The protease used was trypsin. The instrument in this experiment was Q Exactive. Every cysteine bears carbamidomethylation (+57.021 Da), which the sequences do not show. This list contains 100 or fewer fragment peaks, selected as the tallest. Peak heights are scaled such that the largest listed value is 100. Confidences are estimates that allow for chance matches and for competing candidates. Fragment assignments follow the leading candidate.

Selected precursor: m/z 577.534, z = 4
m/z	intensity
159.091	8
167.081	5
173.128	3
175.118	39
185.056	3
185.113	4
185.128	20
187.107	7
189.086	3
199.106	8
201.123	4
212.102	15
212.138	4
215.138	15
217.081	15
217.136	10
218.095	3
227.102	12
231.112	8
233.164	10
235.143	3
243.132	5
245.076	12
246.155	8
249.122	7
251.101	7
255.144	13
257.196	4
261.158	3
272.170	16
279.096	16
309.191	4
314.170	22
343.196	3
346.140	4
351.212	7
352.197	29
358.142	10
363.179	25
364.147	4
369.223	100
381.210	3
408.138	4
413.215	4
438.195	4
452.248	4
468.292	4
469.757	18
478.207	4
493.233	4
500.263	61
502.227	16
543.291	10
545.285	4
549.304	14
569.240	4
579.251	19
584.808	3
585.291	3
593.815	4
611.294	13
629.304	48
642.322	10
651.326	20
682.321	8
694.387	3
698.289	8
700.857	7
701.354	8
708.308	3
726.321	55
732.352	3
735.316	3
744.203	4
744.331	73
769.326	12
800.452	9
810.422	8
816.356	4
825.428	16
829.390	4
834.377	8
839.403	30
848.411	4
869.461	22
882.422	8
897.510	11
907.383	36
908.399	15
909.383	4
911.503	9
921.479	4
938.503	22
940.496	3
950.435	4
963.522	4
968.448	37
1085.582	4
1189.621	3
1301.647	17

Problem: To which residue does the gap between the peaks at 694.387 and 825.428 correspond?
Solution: The two peaks differ by 131.041; this matches methionine (M), residue mass 131.040.

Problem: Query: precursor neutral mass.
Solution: Mass (neutral) 2306.107 Da, computed as (m/z − 1.00728) × 4.

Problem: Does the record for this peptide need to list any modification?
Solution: No modification to report.

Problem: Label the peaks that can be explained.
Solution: 175.118 y1; 185.113 y3 2+; 189.086 internal TD-CO; 199.106 internal PE-CO; 212.102 internal PN; 217.081 internal TD; 227.102 internal PE; 231.112 internal FT-H2O; 233.164 internal LF-CO; 245.076 internal DE; 249.122 internal FT; 251.101 internal YD-CO; 255.144 y2-NH3; 257.196 b2; 261.158 internal LF; 272.170 y2; 279.096 internal YD; 346.140 internal FTD-H2O; 351.212 y3-H2O; 352.197 y3-NH3; 358.142 internal PEM; 364.147 internal FTD; 369.223 y3; 408.138 internal YDE; 413.215 b7 2+; 438.195 internal PNPE; 468.292 b4; 469.757 b8 2+; 500.263 y4; 543.291 b9 2+; 584.808 b10-H2O 2+; 593.815 b10 2+; 611.294 y5-H2O; 629.304 y5; 642.322 b11-H2O 2+; 651.326 b11 2+; 682.321 internal PNPEML; 694.387 b6; 700.857 b12 2+; 701.354 b12 2+ M+1; 726.321 y6-H2O; 744.331 y6; 825.428 b7; 907.383 y7; 921.479 b8-NH3; 938.503 b8; 1085.582 b9; 1301.647 b11

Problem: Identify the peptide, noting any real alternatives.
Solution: KKPNPEMLFTDVYDEMPPR
Probability: 0.99

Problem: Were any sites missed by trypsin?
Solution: Count: 1. Location: after K1.

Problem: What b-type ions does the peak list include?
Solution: b2, b4, b6, b7, b8, b9, b10, b11 and b12.